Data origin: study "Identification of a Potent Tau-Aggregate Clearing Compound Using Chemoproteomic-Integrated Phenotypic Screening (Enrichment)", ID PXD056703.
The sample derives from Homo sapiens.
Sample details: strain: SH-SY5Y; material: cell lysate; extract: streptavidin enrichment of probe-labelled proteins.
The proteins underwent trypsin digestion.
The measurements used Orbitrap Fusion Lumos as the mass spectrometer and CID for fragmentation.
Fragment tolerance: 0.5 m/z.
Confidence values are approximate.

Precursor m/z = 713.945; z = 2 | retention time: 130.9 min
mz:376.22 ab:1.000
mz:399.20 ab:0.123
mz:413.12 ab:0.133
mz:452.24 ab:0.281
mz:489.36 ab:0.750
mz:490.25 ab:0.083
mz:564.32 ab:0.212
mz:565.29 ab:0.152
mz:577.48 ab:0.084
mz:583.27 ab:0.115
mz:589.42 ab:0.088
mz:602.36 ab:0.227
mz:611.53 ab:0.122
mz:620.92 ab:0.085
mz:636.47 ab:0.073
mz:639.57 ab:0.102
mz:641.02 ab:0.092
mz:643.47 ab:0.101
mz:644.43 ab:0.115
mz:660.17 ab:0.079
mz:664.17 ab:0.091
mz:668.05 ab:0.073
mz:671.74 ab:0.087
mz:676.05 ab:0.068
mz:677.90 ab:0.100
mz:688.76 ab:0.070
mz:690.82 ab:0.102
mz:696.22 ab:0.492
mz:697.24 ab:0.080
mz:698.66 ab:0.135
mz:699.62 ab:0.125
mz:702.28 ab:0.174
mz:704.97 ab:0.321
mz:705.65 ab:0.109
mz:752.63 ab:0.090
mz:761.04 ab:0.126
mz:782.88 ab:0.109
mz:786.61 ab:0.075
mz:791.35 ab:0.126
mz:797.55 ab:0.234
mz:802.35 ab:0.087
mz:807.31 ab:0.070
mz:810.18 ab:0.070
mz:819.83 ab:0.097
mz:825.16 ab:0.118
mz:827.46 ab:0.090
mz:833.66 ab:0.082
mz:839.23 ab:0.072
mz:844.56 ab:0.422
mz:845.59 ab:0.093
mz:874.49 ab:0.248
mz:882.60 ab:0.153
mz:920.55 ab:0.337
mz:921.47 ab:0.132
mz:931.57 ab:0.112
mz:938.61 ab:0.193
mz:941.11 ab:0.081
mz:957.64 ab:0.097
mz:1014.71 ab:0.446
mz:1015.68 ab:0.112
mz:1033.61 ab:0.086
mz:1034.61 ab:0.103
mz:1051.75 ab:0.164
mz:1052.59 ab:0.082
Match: EGLLGLQNLLK(+229.16)
Chance of being right: 0.99
Monoisotopic mass: 1425.8758 Da
Intensity explained: 50%
Cleavages seen: 7 of 10
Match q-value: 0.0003
Neutral mass: 1425.875 Da
What each peak is: [(376.22, "y1 +K(+229.16)"), (489.36, "y2 +L"), (602.36, "y3 +L"), (844.56, "y5 +QN"), (957.64, "y6 +L"), (1014.71, "y7 +G"), (620.92, "y9^2+ +LL"), (413.12, "b4"), (583.27, "b6 +GL"), (938.61, "b9 +QNL"), (1051.75, "b10 +L"), (452.24, "b5-H2O"), (807.31, "b8-H2O"), (920.55, "b9-H2O"), (1033.61, "b10-H2O"), (1034.61, "b10-NH3"), (704.97, "parent-H2O^2+"), (490.25, "y2 iso1"), (845.59, "y5 iso1"), (1015.68, "y7 iso1"), (1052.59, "b10 iso1")]